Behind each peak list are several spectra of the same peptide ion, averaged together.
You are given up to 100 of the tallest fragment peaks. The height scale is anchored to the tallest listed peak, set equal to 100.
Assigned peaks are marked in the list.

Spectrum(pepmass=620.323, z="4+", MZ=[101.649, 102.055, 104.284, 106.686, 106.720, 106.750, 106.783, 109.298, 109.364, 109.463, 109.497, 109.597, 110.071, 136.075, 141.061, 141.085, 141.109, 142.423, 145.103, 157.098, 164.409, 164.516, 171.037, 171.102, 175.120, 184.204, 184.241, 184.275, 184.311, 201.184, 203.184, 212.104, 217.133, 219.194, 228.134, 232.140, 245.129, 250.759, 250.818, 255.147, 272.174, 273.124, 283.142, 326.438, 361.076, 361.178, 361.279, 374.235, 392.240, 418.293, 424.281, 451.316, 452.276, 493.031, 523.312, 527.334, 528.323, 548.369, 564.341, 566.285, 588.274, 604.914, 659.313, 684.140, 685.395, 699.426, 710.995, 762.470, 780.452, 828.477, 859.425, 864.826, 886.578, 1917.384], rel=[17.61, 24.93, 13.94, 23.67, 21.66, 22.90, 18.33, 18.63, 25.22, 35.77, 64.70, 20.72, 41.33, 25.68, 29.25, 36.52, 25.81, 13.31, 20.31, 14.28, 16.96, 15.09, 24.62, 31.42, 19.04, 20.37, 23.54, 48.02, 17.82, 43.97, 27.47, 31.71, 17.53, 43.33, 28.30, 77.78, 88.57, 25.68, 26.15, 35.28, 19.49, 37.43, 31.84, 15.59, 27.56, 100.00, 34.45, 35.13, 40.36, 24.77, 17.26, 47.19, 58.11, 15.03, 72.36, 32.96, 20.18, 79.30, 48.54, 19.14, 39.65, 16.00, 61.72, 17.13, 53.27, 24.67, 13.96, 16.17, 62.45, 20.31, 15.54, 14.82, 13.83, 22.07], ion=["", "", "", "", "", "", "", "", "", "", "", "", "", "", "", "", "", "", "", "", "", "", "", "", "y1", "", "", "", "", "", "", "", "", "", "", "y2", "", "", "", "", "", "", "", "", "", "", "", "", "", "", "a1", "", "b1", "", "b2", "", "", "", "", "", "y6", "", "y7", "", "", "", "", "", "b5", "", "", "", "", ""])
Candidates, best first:
#1 [iTRAQ8plex]-FALSGIGAVGC[Carbamidomethyl]SPNALAGSPDGR - 90%
Modifications: an iTRAQ 8-plex tag on the N-terminus and carbamidomethylation on C11 | Calculated monoisotopic mass: 2477.2640 Da | Matched intensity: 17% | Protein: GDSL esterase/lipase At1g29670 (At1g29670, Q9C7N4) | Taxon: Arabidopsis thaliana | Residues the ladder does not order: L3-G5, I6-L16, G18-D21

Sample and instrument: The sample was obtained from Arabidopsis thaliana. Fragmentation used: HCD.